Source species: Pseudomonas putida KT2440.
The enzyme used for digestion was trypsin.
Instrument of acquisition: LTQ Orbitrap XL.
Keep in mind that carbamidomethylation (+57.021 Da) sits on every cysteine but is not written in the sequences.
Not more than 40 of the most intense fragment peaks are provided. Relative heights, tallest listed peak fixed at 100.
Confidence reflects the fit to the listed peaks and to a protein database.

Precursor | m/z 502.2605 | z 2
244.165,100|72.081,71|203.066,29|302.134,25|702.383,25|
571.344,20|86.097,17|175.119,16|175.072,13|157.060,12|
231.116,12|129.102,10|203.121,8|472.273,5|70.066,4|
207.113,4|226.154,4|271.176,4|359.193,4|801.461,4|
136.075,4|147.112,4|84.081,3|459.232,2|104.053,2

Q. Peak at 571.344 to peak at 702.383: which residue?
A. Observed difference: 131.039. Matching residue: methionine (M). Residue mass: 131.040.

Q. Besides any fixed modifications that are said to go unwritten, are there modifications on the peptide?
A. No, none to report.

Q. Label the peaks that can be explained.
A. 147.11 -> y1 +K, 244.17 -> y2 +P, 359.19 -> y3 +D, 472.27 -> y4 +L, 571.34 -> y5 +V, 702.38 -> y6 +M, 801.46 -> y7 +V, 203.07 -> b2 +SD, 302.13 -> b3 +V, 129.10 -> y1-18, 226.15 -> y2-18, 175.07 -> a2, 203.12 -> int. VM-28, 231.12 -> int. VM, 70.07 -> imm P, 72.08 -> imm V, 84.08 -> imm K-17, 86.10 -> imm L/I, 104.05 -> imm M

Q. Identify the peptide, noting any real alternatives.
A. SDVMVLDPK, 99%

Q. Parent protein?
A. Protein HflC (hflC, Q88DD6), residues 269 to 277.